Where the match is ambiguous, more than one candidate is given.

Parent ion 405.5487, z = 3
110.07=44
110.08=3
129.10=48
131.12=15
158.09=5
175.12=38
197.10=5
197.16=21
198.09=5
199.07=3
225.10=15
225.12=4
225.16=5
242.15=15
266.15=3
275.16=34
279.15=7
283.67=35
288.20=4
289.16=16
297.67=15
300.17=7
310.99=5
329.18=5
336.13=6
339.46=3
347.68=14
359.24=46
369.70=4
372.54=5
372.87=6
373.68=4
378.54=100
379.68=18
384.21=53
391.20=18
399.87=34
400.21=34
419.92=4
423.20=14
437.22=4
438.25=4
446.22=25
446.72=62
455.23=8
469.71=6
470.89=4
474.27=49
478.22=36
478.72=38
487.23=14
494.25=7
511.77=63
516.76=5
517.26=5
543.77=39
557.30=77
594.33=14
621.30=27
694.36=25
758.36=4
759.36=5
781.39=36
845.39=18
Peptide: KLQSHM[+15.9949]DALR
Conf.: almost certain, 99%
Formula: C50H87N17O16S | Backbone bonds with an ion: 9 of 9 | Precursor neutral mass: 1213.624 Da
Identified fragments: 557.30 [y5-CH4SO], 511.77 [y9-CH4SO++], 384.21 [parent-CH4SO+++], 474.27 [y4], 359.24 [y3], 110.07 [immonium H], 543.77 [y9++], 478.72 [y8-NH3++], 175.12 [y1], 478.22 [y8-H2O++], 781.39 [y7-CH4SO], 400.21 [parent-NH3+++ isotope], 399.87 [parent-NH3+++], 621.30 [y5], 694.36 [y6-CH4SO], 391.20 [y7-CH4SO++], 845.39 [y7], 379.68 [y6++], 289.16 [b5-NH3++], 297.67 [b5++], 487.23 [y8++], 423.20 [y7++], 594.33 [b5], 347.68 [y6-CH4SO++], 455.23 [y8-CH4SO++], 329.18 [LQS internal], 225.16 [b2-NH3], 158.09 [y1-NH3], 758.36 [y6], 288.20 [y2]

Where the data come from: The sample analysed here came from Homo sapiens. The technique used to fragment the peptides was HCD.